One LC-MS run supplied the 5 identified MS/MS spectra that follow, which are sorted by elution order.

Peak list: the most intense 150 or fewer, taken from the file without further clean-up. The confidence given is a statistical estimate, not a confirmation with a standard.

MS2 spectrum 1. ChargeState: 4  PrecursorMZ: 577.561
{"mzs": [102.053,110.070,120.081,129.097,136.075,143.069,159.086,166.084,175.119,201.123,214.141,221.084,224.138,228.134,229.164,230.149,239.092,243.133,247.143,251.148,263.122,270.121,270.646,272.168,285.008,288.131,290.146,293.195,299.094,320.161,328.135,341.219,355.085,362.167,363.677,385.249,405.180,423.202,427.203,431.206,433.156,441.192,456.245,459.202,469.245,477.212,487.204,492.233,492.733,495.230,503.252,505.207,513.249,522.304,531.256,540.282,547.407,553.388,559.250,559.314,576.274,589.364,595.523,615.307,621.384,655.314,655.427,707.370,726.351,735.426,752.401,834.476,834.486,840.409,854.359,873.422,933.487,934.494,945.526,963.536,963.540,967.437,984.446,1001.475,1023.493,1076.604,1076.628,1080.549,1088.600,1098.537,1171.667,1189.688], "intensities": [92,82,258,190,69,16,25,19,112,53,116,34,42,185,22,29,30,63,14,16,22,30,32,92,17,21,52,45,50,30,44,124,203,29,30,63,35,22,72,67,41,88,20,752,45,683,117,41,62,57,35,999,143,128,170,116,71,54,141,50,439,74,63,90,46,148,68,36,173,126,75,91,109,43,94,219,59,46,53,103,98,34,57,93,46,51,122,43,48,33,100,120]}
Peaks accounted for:
y(1) 175.119
y(2) 290.146
y(3) 427.203
y(4) 540.282
y(4)²⁺ 270.646
y(5) 655.314
y(6) 726.351
y(6)²⁺ 363.677
y(7) 873.422
y(8) 1001.475
y(8)-NH3 984.446
y(8)-H2O²⁺ 492.233
y(8)-NH3²⁺ 492.733
b(2)-H2O 224.138
b(9)-H2O 1088.600
b(10)-H2O 1189.688
imm(H) 110.070
imm(F) 120.081
imm(Y) 136.075
Proposed peptide: QLLPIYHQITVQFADLHDR
Confidence: very likely, 90%
Calculated monoisotopic mass: 2306.2172 Da

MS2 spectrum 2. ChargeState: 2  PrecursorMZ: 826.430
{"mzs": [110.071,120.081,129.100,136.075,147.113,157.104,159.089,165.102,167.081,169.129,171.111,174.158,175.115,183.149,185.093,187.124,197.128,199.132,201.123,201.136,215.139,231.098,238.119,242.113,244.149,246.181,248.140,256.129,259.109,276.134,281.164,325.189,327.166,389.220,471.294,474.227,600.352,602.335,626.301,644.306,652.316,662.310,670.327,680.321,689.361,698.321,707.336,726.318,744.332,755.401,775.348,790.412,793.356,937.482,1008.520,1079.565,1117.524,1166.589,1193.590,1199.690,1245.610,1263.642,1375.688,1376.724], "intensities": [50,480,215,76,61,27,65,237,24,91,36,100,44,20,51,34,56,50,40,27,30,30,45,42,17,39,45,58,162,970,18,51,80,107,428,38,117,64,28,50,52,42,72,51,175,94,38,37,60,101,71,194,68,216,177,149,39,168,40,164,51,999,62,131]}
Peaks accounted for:
y(1) 147.113
y(2) 246.181
y(4) 471.294
y(5) 602.335
y(6) 689.361
y(7) 790.412
y(8) 937.482
y(9) 1008.520
y(10) 1079.565
y(11) 1166.589
y(12) 1263.642
y(13) 1376.724
b(2) 276.134
b(3) 389.220
b(2)-NH3 259.109
a(2) 248.140
int(PS-H2O) 167.081
int(PS) 185.093
int(PSA-H2O) 238.119
int(PSA) 256.129
int(PQV) 325.189
int(PSAA) 327.166
imm(F) 120.081
Proposed peptide: FQLPSAAFTSMPQVK
Confidence: near certain, 99%
Calculated monoisotopic mass: 1650.8440 Da

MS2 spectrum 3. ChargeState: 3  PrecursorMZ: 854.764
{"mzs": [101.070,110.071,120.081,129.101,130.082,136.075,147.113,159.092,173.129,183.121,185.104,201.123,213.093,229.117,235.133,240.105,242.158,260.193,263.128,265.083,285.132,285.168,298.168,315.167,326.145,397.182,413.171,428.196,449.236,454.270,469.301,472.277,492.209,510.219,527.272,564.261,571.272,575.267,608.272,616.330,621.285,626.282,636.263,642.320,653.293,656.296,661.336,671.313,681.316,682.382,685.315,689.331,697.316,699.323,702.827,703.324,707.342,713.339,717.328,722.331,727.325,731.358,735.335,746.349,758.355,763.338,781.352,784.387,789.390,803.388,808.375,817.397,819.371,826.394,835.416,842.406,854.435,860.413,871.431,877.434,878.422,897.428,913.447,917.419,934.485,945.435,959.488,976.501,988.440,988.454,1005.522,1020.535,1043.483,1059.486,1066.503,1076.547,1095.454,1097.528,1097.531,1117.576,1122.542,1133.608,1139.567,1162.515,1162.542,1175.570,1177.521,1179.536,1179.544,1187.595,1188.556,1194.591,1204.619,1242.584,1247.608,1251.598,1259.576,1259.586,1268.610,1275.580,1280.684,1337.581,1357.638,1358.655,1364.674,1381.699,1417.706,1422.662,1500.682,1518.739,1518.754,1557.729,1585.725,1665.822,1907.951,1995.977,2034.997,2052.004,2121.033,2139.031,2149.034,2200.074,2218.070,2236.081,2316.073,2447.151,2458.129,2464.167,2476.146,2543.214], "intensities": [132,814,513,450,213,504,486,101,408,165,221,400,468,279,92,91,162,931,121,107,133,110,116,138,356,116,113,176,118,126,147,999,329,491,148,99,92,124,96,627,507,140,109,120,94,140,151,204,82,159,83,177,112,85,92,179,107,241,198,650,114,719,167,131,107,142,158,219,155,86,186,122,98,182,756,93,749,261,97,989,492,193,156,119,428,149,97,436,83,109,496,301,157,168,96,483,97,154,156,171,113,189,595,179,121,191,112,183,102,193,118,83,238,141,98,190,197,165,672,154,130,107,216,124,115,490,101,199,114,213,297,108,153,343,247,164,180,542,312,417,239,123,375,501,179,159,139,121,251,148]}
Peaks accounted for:
y(1) 147.113
y(4) 449.236
y(5) 564.261
y(6) 621.285
y(7) 722.331
y(8) 835.416
y(9) 934.485
y(10) 1005.522
y(11) 1076.547
y(12) 1204.619
y(17) 1665.822
b(2) 201.123
b(3) 315.167
b(6) 656.296
b(7) 727.325
b(8) 826.394
b(9) 897.428
b(12) 1188.556
b(13) 1259.586
b(16) 1557.729
y(1)-H2O 129.101
y(8)-H2O 817.397
y(12)-NH3 1187.595
b(5)-NH3 510.219
b(8)-H2O 808.375
b(10)-NH3 1043.483
a(2) 173.129
imm(Q) 101.070
imm(Y) 136.075
Proposed peptide: SINPDEAVAYGAAVQAAVLTGDQSSK
Confidence: near certain, 99%
Calculated monoisotopic mass: 2561.2609 Da

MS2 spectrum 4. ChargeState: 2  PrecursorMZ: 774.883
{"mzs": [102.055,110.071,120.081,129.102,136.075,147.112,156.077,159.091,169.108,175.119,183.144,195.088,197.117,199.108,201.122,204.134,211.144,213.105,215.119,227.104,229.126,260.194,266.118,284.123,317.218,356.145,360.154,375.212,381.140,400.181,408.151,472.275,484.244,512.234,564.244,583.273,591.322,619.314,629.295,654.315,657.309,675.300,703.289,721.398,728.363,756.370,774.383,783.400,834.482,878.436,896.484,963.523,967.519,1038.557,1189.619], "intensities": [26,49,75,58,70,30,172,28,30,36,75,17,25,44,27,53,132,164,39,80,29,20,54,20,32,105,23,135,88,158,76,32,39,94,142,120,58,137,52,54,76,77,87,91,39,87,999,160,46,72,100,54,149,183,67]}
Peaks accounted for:
y(1) 147.112
y(2) 204.134
y(3) 317.218
y(7) 721.398
y(8) 834.482
y(9) 963.523
y(11) 1189.619
b(3) 360.154
y(1)-H2O 129.102
imm(E) 102.055
imm(F) 120.081
Proposed peptide: (-17.03)-QFTPEEISGM(+15.99)ILGK
Confidence: very likely, 90%
Calculated monoisotopic mass: 1547.7541 Da

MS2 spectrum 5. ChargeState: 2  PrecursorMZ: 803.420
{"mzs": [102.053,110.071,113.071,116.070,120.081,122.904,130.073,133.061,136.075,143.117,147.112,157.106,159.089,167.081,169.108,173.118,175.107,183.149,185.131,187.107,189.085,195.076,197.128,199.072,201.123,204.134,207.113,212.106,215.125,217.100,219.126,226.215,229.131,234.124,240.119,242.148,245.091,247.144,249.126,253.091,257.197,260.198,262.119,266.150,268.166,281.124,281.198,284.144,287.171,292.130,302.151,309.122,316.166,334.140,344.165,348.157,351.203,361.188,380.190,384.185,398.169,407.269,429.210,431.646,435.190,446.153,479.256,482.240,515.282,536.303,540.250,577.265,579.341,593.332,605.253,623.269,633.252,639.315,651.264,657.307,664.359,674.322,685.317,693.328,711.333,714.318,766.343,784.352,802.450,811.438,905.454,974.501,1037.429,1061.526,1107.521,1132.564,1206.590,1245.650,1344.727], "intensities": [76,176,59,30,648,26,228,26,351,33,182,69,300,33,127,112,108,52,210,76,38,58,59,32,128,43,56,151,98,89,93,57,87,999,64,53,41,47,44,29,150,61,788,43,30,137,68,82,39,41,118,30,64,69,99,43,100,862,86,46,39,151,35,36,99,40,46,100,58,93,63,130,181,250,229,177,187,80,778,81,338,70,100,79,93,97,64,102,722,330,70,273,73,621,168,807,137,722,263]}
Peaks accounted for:
y(1) 147.112
y(2) 260.198
y(3) 407.269
y(4) 536.303
y(5) 593.332
y(6) 664.359
y(7) 811.438
y(8) 974.501
y(9) 1061.526
y(10) 1132.564
y(11) 1245.650
y(12) 1344.727
b(2) 262.119
b(3) 361.188
b(2)-NH3 245.091
b(3)-NH3 344.165
a(2) 234.124
int(FV) 247.144
int(GEF) 334.140
int(SYF) 398.169
imm(F) 120.081
imm(Y) 136.075
Proposed peptide: NFVLASYFAGEFLK
Confidence: near certain, 99%
Calculated monoisotopic mass: 1604.8239 Da

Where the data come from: Digestion: trypsin.